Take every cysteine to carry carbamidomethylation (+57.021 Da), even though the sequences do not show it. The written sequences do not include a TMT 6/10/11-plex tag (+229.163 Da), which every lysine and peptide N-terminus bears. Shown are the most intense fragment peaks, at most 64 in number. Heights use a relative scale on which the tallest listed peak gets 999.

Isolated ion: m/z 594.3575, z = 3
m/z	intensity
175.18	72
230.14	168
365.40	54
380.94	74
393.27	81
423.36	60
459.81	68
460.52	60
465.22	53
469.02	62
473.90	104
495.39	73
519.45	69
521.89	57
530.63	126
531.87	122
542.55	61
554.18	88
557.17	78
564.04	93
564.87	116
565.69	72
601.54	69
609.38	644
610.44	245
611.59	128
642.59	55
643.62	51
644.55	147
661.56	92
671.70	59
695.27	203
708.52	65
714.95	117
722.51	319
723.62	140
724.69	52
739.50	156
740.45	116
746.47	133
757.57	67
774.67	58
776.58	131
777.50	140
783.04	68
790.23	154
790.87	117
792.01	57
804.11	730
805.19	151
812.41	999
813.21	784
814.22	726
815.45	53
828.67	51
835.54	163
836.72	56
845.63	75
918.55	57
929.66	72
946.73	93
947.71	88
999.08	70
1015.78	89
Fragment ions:
175.18 → y1+
365.40 → a1+
393.27 → b1+
423.36 → y5++
469.02 → b6++
473.90 → y6++
495.39 → b7-H2O++
530.63 → y7++
609.38 → b3+
610.44 → b3+ iso1
644.55 → y9++
661.56 → y3+
695.27 → y10++
722.51 → b4+
723.62 → b4+ iso1
739.50 → b9++
757.57 → y4-NH3+
774.67 → y4+
804.11 → b10++
835.54 → b5+
836.72 → b5+ iso1
845.63 → y5+
918.55 → b6-H2O+
929.66 → y6-NH3+
946.73 → y6+
Suggested sequence: YTDLITALKER - firm
Mods: only the fixed ones
Precursor error: +0.4 ppm
Intensity explained: 41%
Bond coverage: 10 of 10
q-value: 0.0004
Protein: Adenylosuccinate lyase (PECAL_5P17670, A0A8J2X3A7)
Organism: Pelagomonas calceolata
Stretches of unproven order: none

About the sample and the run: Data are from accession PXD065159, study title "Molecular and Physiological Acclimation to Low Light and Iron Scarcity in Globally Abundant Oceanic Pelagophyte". Organism: Pelagomonas calceolata. Sample details: strain: CCMP1756; material: cells; medium: Aquil synthetic seawater; mixed conditions: iron replete, deplete and resupply at high and low light, day and night, plus pooled reference; fraction: 9. The digesting enzyme was trypsin. Fragmentation by CID; spectra measured on LTQ Orbitrap Velos. Fragment tolerance: 0.5 m/z.